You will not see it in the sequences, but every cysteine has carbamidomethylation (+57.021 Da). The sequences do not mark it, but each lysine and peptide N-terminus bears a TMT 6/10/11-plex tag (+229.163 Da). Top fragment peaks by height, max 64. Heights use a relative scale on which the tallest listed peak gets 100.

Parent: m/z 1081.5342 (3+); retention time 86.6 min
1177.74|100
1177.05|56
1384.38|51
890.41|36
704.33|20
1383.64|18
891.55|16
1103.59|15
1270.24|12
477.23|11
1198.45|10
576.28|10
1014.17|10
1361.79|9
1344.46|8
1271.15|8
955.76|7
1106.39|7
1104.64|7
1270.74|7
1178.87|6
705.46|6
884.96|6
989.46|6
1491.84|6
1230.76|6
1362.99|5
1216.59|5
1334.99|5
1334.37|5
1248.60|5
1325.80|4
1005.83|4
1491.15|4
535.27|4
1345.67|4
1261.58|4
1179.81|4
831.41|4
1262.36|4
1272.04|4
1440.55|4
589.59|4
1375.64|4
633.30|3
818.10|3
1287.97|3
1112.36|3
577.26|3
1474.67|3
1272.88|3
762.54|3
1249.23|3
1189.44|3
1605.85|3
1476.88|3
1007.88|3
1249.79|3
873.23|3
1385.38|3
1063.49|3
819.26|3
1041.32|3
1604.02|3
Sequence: GFTPAQFQAALDEYEELNVWQVNTSR
Probability: 0.99
Not ruled out: none found
PTMs: only the fixed ones; Molecular formula: C143[13C]4H217N36[15N]O46; Calculated mass: 3241.5883 Da; Precursor error: -2.3 ppm; Matched intensity: 45%; Residues the ladder does not order: G1-T3, P4-Q6, F7-A10, N23-R26
Fragment ions: y4 = 477.23; b3 = 535.27; y5 = 576.28; y5+i = 577.26; y6 = 704.33; y6+i = 705.46; b6 = 831.41; b14^2 = 884.96; y7 = 890.41; y7+i = 891.55; y8 = 989.46; b16^2 = 1014.17; y9 = 1103.59; y9+i = 1104.64; b19^2 = 1177.05; y10 = 1216.59; b10 = 1248.60; b20^2 = 1270.24; b11 = 1361.79; b22^2 = 1383.64; y12 = 1474.67; b12 = 1476.88; b13 = 1605.85

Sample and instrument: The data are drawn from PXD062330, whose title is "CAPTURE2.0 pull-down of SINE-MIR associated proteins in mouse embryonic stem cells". Origin (species): Mus musculus. CAPTURE2.0 biotin pull-down eluates digested on S-Trap micro columns, TMTsixplex labelled and pooled; nanoLC on ACQUITY BEH C18 column coupled to Orbitrap Eclipse Tribrid, LC-MS/MS. Protease: trypsin. Mass spectrometer: Orbitrap Eclipse. Fragmentation method: CID. Expect fragment mass errors of up to 0.5 m/z.